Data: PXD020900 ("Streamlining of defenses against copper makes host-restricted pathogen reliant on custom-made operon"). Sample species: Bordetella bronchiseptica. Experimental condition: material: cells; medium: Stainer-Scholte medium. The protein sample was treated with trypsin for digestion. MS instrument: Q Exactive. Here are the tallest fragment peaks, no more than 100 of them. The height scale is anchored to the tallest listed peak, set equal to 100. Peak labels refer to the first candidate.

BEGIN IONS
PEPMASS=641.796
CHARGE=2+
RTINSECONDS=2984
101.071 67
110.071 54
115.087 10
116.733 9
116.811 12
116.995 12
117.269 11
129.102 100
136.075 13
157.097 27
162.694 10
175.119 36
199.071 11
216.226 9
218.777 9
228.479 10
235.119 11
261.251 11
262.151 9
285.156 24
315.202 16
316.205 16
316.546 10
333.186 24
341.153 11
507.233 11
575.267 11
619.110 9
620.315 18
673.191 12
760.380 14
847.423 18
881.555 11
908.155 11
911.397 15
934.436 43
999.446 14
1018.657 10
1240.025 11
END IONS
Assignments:
mz,ion
101.071,imm. Q
129.102,a2
157.097,b2
175.119,y1
285.156,b3
333.186,y3
507.233,y4
620.315,y5
760.380,y7-CH4SO
911.397,y8
934.436,y9-CH4SO
Proposed sequence: GVQSSGM(+15.99)LC(+71.04)SAR
Est. probability: 0.90
Calculated mass: 1281.5806 Da
Explained intensity: 51%
Bond coverage: 7 of 11
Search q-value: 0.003
Protein: Phenylalanine--tRNA ligase beta subunit (pheT, Q7WKR4)
Position in protein: 112-123
Neutral mass: 1281.577 Da
Residues the ladder does not order: G1-V2, S5-M7, S10-A11